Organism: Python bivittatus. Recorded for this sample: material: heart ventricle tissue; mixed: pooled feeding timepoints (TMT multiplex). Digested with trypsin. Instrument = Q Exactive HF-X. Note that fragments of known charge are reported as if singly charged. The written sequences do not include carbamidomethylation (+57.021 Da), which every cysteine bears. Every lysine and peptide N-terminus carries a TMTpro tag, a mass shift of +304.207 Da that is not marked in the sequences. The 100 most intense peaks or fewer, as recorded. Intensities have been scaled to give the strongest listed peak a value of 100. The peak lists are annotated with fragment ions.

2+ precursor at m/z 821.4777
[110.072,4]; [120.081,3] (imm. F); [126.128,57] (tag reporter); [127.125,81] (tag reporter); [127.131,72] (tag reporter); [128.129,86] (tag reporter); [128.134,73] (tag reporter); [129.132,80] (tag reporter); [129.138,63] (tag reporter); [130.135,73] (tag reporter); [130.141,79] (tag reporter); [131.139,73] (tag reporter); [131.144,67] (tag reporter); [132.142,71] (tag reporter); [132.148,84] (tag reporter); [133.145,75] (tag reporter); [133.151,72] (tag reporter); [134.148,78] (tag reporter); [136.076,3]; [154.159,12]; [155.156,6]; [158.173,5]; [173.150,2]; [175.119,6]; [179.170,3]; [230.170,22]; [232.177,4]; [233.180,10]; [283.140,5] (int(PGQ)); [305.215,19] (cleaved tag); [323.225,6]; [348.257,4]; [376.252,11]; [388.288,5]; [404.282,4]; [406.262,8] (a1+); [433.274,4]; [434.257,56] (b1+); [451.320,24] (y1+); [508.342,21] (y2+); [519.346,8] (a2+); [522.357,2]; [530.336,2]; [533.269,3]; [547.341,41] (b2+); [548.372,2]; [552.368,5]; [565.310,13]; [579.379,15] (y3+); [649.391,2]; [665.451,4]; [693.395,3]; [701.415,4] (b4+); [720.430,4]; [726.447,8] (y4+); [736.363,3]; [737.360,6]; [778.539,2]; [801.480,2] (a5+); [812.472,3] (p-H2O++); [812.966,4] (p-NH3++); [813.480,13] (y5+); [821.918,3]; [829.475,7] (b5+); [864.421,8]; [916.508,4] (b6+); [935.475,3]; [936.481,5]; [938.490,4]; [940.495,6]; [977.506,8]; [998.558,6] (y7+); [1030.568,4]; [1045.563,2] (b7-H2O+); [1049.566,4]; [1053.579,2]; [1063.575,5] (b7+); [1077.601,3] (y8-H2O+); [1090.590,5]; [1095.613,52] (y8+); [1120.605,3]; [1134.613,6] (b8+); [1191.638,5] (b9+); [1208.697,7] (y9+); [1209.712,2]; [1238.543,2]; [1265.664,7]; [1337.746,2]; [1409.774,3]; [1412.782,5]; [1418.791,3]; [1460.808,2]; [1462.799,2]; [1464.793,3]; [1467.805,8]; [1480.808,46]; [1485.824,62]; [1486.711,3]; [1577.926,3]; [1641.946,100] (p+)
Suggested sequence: ELPGQSFAGK, 0.99
Mods: only the fixed ones; Formula: C62[13C]14H122N14[15N]4O21; Calculated monoisotopic mass: 1640.9383 Da; Mass error: +1.5 ppm; Share of listed intensity explained: 81%; Cleavages seen: 9 of 9; Protein match: Protein FAM222B isoform X1 (FAM222B, A0A9F5MX53); Protein positions: 364-373; Taxon: Python bivittatus; Measured neutral mass: 1640.941 Da